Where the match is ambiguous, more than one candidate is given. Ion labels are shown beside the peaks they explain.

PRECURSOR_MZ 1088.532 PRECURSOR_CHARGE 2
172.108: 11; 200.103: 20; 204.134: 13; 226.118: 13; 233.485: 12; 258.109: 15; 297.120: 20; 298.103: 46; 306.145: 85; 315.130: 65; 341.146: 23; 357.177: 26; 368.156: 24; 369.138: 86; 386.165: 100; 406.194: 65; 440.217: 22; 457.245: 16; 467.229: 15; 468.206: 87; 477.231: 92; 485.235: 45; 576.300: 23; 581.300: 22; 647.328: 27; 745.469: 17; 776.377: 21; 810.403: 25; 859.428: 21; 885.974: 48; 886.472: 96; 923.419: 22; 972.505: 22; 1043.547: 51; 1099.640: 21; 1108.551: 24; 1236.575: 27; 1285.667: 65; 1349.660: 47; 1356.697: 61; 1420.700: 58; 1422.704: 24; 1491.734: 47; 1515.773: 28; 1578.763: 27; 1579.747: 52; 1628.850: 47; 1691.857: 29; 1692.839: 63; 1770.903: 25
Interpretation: unidentified

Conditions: Sample conditions: organism: Trichodesmium; material: colonies of mixed morphology; setting: open ocean surface, subtropical Atlantic; extract: SDS protein extract, tryptic digest. The digestion used trypsin. The spectra were recorded on Q Exactive HF.